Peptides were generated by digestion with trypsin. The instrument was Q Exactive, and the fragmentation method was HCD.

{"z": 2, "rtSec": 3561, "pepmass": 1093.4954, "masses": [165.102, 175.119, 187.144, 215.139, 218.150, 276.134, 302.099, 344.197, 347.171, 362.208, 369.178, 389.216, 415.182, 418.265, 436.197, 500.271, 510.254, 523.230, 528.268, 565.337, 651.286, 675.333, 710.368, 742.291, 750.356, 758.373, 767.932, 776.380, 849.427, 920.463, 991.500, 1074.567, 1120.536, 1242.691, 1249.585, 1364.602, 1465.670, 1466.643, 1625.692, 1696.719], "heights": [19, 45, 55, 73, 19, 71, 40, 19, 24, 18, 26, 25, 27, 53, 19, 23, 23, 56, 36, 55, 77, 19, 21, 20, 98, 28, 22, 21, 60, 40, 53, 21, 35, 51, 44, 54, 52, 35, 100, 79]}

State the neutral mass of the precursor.
2184.976 Da, i.e. (m/z − 1.00728) × 2.

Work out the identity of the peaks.
y1 +R = 175.119, y3 +C[Carbamidomethyl]T = 436.197, y4 +S = 523.230, y5 +Q = 651.286, y6 +V = 750.356, y7 +V = 849.427, y8 +A = 920.463, y9 +A = 991.500, y10 +E = 1120.536, y11 +E = 1249.585, y12 +D = 1364.602, y13 +T = 1465.670, y14 +C[Carbamidomethyl] = 1625.692, y15 +A = 1696.719, b2 +TL = 215.139, b3 +F = 362.208, b3-18 = 344.197, a2 = 187.144, internal FQ = 276.134, internal FQA = 347.171, internal LFQ = 389.216

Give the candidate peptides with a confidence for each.
#1 TLFQAC[Carbamidomethyl]TDEEAAVVQSC[Carbamidomethyl]TR - 99%

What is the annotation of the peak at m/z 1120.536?
m/z 1120.536 corresponds to y10, i.e. the last 10 residues (EAAVVQSCTR), charge 1+.

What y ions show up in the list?
y1, y3, y4, y5, y6, y7, y8, y9, y10, y11, y12, y13, y14 and y15.